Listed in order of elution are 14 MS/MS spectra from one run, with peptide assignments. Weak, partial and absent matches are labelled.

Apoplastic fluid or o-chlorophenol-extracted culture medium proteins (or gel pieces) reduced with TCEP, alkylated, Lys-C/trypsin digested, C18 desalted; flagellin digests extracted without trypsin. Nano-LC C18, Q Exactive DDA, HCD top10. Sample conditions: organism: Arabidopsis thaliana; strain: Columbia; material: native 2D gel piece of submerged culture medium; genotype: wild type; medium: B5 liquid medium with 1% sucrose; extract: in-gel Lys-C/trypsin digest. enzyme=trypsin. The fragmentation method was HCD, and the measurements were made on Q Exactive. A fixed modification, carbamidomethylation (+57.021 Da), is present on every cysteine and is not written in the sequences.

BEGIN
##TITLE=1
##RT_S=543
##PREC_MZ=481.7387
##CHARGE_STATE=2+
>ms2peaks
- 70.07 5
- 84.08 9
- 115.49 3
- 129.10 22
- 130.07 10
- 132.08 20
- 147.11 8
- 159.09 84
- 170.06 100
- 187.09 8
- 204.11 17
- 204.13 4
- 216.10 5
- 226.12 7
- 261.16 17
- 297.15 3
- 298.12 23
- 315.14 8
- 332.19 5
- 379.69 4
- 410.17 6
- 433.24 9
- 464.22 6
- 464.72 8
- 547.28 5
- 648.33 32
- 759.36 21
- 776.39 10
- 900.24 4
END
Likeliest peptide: WQTNTANK
Confidence in the match: 0.99
Molecular formula: C41H63N13O14; Intensity explained: 56%; Bond coverage: 7 of 7; Observed mass: 961.463 Da
Assignments: 84.08 imm. K-NH3, 129.10 y1-H2O, 147.11 y1, 159.09 imm. W, 216.10 internal-TN, 261.16 y2, 298.12 b2-NH3, 315.14 b2, 332.19 y3, 379.69 y7-H2O 2+, 433.24 y4, 547.28 y5, 648.33 y6, 759.36 y7-NH3, 776.39 y7

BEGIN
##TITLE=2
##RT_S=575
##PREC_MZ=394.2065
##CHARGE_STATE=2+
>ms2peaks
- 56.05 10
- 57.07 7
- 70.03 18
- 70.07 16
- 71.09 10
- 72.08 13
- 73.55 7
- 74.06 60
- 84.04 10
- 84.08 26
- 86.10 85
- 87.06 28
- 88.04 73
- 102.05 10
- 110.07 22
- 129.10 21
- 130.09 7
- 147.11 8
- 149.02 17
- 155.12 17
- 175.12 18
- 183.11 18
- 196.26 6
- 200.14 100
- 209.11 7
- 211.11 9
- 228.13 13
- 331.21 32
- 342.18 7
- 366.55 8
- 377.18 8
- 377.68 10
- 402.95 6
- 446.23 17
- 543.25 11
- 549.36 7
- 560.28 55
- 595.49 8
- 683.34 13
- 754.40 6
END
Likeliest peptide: NLNDGVR
Confidence in the match: 0.85
Molecular formula: C31H54N12O12; Intensity explained: 56%; Bond coverage: 4 of 6; Observed mass: 786.398 Da
Assignments: 72.08 imm. V, 86.10 imm. L/I, 87.06 a1, 88.04 imm. D, 175.12 y1, 200.14 a2, 211.11 b2-NH3, 228.13 b2, 331.21 y3, 342.18 b3, 446.23 y4, 543.25 y5-NH3, 560.28 y5

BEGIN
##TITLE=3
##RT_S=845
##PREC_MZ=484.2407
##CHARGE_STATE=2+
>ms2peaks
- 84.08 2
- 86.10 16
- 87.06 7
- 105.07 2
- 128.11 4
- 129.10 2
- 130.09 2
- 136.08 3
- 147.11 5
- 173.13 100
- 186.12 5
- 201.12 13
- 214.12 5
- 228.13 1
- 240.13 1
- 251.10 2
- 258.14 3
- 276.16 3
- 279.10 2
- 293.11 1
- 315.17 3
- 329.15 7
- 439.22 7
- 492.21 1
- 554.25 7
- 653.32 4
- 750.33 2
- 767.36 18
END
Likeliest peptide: SINVDYEK
Confidence in the match: 0.99
Molecular formula: C42H66N10O16; Intensity explained: 97%; Bond coverage: 6 of 7; Observed mass: 966.467 Da
Assignments: 84.08 imm. K-NH3, 86.10 imm. L/I, 87.06 imm. N, 129.10 y1-H2O, 130.09 y1-NH3, 136.08 imm. Y, 147.11 y1, 173.13 a2, 186.12 internal-NV-CO, 201.12 b2, 214.12 internal-NV, 228.13 internal-IN, 251.10 internal-DY-CO, 258.14 y2-H2O, 276.16 y2, 279.10 internal-DY, 293.11 internal-YE, 315.17 b3, 329.15 internal-NVD, 439.22 y3, 492.21 internal-NVDY, 554.25 y4, 653.32 y5, 750.33 y6-NH3, 767.36 y6

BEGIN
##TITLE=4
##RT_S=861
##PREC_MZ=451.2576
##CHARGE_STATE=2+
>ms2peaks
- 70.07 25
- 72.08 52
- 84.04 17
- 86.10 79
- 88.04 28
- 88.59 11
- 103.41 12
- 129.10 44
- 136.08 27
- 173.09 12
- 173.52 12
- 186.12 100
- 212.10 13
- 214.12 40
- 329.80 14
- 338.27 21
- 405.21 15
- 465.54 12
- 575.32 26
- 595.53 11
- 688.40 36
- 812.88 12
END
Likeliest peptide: NVIGLSGNK
Confidence in the match: 0.90
Molecular formula: C38H68N12O13; Intensity explained: 63%; Bond coverage: 3 of 8; Observed mass: 900.501 Da
Assignments: 72.08 imm. V, 86.10 imm. L/I, 129.10 y1-H2O, 186.12 a2, 214.12 b2, 405.21 y4, 575.32 y6, 688.40 y7

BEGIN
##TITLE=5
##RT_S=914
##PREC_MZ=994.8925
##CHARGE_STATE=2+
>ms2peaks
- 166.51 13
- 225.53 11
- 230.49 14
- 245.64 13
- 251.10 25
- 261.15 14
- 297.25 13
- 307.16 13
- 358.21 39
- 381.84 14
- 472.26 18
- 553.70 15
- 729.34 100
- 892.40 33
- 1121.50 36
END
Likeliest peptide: DYCDENATQYPCNPNK
Confidence in the match: 0.90
Molecular formula: C81H117N23O32S2; Intensity explained: 71%; Bond coverage: 6 of 15; Observed mass: 1987.770 Da
Assignments: 251.10 a2, 261.15 y2, 358.21 y3, 472.26 y4, 729.34 y6, 892.40 y7, 1121.50 y9

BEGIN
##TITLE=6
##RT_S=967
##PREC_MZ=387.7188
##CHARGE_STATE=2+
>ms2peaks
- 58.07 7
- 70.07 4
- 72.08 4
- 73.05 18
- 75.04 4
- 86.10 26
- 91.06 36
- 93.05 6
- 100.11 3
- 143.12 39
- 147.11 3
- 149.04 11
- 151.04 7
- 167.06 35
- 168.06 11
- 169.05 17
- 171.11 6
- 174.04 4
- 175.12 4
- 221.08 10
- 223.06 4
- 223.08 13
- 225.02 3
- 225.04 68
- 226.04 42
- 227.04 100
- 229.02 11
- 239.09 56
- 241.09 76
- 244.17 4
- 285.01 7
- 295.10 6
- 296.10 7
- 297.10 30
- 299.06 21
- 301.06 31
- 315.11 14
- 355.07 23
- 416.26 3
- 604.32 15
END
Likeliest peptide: GLGMQIR
Confidence in the match: 0.85
Molecular formula: C32H59N11O9S; Intensity explained: 12%; Bond coverage: 3 of 6; Observed mass: 773.423 Da
Assignments: 86.10 imm. L/I, 143.12 a2, 171.11 b2, 175.12 y1, 416.26 y3, 604.32 y5

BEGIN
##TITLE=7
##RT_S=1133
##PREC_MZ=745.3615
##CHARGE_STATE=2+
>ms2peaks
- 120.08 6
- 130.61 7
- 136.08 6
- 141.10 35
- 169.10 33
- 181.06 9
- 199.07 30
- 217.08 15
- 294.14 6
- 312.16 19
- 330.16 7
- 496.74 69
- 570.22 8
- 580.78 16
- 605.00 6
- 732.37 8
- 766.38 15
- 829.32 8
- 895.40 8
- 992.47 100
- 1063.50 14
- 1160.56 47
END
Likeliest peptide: ESLPAPENNDLYK
Confidence in the match: 0.95
Molecular formula: C65H100N16O24; Intensity explained: 89%; Bond coverage: 6 of 12; Observed mass: 1488.708 Da
Assignments: 136.08 imm. Y, 141.10 internal-PA-CO, 169.10 internal-PA, 199.07 b2-H2O, 217.08 b2, 312.16 b3-H2O, 330.16 b3, 496.74 y8 2+, 570.22 internal-PENND, 580.78 y10 2+, 766.38 y6, 895.40 y7, 992.47 y8, 1063.50 y9, 1160.56 y10

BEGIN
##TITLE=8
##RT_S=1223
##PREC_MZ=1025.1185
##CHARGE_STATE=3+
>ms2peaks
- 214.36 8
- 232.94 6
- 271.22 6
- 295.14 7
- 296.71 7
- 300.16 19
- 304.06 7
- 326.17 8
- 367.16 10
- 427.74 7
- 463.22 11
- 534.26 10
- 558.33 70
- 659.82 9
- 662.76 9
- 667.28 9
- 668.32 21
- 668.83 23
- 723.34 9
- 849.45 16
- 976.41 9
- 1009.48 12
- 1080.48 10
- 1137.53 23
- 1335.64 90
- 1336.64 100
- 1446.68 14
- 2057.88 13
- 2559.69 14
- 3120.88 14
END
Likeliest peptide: AIDYACGNGADCTQIQPTGACYQPNTVK
Confidence in the match: 0.90
Molecular formula: C127H197N37O46S3; Intensity explained: 69%; Bond coverage: 8 of 27; Observed mass: 3072.334 Da
Assignments: 300.16 b3, 463.22 b4, 534.26 b5, 558.33 y5, 668.32 y12 2+, 723.34 y13-H2O 2+, 849.45 y7, 1009.48 y8, 1137.53 y10, 1335.64 y12, 1336.64 y12 isotope, 1446.68 y13-NH3

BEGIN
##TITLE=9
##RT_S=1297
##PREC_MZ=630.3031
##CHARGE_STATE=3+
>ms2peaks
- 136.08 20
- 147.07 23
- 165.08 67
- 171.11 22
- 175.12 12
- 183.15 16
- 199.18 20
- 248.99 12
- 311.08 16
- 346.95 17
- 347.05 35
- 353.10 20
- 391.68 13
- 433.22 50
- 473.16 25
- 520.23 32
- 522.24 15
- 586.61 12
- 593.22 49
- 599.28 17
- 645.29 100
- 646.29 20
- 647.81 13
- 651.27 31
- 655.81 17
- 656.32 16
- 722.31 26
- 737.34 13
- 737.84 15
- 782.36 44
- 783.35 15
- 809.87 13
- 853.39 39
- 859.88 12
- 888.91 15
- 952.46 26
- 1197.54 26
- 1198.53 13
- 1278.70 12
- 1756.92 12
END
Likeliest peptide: IGTGSYLNMVAHPDGSNR
Confidence in the match: 0.99
Molecular formula: C79H125N25O27S; Intensity explained: 42%; Bond coverage: 10 of 17; Observed mass: 1887.887 Da
Assignments: 136.08 imm. Y, 171.11 b2, 175.12 y1, 391.68 y7 2+, 433.22 y4, 599.28 y11 2+, 645.29 y6, 655.81 y12 2+, 737.34 y13 2+, 737.84 y13 2+ isotope, 782.36 y7, 853.39 y8, 952.46 y9, 1197.54 y11

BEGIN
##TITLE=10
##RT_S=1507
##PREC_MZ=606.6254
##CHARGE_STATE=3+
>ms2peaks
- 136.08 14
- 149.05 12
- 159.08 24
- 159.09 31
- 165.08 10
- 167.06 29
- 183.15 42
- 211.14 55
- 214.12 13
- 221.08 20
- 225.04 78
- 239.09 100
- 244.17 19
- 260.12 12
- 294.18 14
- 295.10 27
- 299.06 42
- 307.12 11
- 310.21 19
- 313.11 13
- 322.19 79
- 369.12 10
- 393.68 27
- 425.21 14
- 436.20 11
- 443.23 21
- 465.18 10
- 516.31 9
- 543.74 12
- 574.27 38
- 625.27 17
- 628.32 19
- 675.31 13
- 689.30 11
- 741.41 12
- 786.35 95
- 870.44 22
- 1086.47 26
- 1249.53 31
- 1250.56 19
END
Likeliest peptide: TGTPLVYGGWPDHDFR
Confidence in the match: 0.99
Molecular formula: C84H116N22O24; Intensity explained: 41%; Bond coverage: 8 of 15; Observed mass: 1816.854 Da
Assignments: 136.08 imm. Y, 159.08 b2, 159.09 imm. W, 260.12 b3, 310.21 internal-PLV, 322.19 y2, 393.68 y6 2+, 465.18 internal-PDHD, 543.74 y9 2+, 574.27 y4, 625.27 y10 2+, 689.30 y5, 786.35 y6, 1086.47 y9, 1249.53 y10

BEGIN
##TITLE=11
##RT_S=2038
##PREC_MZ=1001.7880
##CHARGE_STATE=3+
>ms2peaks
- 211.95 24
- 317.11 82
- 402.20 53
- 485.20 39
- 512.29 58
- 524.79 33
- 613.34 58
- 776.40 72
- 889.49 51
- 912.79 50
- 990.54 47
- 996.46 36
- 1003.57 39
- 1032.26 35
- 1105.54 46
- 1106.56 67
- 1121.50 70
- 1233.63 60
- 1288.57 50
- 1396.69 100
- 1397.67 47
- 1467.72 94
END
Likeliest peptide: SGGDLSVFYSCSFEAYQDTLYTHSLR
Confidence in the match: 0.90
Molecular formula: C133H191N33O45S; Intensity explained: 51%; Bond coverage: 9 of 25; Observed mass: 3002.342 Da
Assignments: 317.11 b4, 512.29 y4, 613.34 y5, 776.40 y6, 889.49 y7, 990.54 y8, 1233.63 y10, 1396.69 y11, 1467.72 y12

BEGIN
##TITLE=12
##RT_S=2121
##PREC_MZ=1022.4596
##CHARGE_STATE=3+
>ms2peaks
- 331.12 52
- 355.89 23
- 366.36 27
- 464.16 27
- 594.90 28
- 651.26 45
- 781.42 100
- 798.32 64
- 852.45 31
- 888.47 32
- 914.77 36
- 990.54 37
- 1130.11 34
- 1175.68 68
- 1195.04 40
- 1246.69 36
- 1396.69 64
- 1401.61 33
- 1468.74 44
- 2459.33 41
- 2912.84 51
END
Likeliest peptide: SGADFSIFYSCSFEAYQDTLYTHSLR
Confidence in the match: 0.60
Observed mass: 3064.357 Da
Assignments: 331.12 b4, 990.54 y8, 1396.69 y11

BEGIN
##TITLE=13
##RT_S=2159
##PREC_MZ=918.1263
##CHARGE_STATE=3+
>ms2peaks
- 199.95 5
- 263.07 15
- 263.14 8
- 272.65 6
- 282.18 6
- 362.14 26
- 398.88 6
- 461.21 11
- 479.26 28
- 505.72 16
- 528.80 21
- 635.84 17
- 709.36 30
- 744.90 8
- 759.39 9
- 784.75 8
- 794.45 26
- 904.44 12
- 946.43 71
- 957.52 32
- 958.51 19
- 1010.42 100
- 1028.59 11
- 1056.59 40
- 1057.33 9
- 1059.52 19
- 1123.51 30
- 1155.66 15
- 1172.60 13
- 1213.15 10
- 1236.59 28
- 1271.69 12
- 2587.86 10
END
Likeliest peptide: QERPLAVYVVDM[Oxidation]VLLPEEM[Oxidation]FGER
Confidence in the match: 0.90
Molecular formula: C122H194N30O38S2; Intensity explained: 78%; Bond coverage: 9 of 22; Observed mass: 2751.357 Da
Assignments: 263.07 internal-DM[Oxidation], 263.14 internal-VY, 282.18 internal-PLA, 362.14 internal-VDM[Oxidation], 461.21 internal-VVDM[Oxidation], 479.26 b8 2+, 505.72 y8 2+, 528.80 b9 2+, 635.84 b11 2+, 709.36 b12 2+, 794.45 b7, 946.43 y8-CH4SO, 957.52 b8, 1010.42 y8, 1028.59 a9, 1056.59 b9, 1123.51 y9, 1155.66 b10, 1236.59 y10

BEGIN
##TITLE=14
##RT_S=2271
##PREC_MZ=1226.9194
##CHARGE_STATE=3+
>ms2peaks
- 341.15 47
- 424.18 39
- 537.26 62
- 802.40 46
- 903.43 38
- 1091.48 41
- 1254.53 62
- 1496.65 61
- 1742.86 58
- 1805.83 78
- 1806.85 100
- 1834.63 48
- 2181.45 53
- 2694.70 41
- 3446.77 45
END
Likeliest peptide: GLIQSDQELFSTPGADTIPLVNQYSSDM[Oxidation]SVFFR
Confidence in the match: 0.60
Observed mass: 3677.736 Da
Assignments: 341.15 internal-PGAD, 802.40 y6, 903.43 y15 2+, 1091.48 y9, 1254.53 y10, 1496.65 y12, 1805.83 y15